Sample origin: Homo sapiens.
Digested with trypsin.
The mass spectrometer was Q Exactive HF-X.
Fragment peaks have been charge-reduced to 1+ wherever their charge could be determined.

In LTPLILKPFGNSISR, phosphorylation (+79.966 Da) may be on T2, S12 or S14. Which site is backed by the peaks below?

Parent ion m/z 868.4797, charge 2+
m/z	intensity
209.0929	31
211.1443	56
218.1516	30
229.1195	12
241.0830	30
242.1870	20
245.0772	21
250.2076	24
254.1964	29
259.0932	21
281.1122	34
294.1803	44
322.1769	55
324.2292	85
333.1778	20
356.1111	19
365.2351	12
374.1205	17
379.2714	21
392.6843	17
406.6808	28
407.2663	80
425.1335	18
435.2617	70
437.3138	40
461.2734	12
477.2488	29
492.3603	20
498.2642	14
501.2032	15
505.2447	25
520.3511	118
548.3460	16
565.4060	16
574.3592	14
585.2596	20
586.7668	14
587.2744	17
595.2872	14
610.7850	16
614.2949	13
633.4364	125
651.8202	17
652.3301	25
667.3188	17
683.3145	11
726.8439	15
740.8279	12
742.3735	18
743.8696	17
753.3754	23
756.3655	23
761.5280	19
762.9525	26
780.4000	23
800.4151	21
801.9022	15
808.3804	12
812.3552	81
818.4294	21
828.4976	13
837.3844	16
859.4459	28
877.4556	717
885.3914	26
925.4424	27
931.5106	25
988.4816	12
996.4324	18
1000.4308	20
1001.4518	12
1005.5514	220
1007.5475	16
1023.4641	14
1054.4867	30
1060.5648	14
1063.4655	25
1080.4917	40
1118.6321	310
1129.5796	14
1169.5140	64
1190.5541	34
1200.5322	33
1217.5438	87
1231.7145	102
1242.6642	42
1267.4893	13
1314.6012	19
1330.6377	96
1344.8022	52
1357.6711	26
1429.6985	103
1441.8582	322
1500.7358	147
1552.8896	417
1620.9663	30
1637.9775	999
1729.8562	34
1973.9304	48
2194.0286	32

Judged by y8 at 877.4556, y10 at 1118.6321 and y13 at 1441.8582, the fit is to T2 and not to S12. T2 fits y8 at 877.4556, y10 at 1118.6321 and y13 at 1441.8582; the alternative, S14, fails to. LT[Phospho]PLILKPFGNSISR, modified at T2.

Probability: 0.99
Peaks accounted for: {"780.4000": "y7", "877.4556": "y8 +P", "1005.5514": "y9 +K", "1118.6321": "y10 +L", "1231.7145": "y11 +I", "1344.8022": "y12 +L", "1441.8582": "y13 +P", "505.2447": "b4", "859.4459": "y8-H2O", "762.9525": "y14-H3PO4++", "294.1803": "b3-H3PO4", "407.2663": "b4-H3PO4", "520.3511": "b5-H3PO4", "633.4364": "b6-H3PO4", "761.5280": "b7-H3PO4", "477.2488": "a4", "324.2292": "internal PLI", "437.3138": "internal PLIL", "565.4060": "internal PLILK"}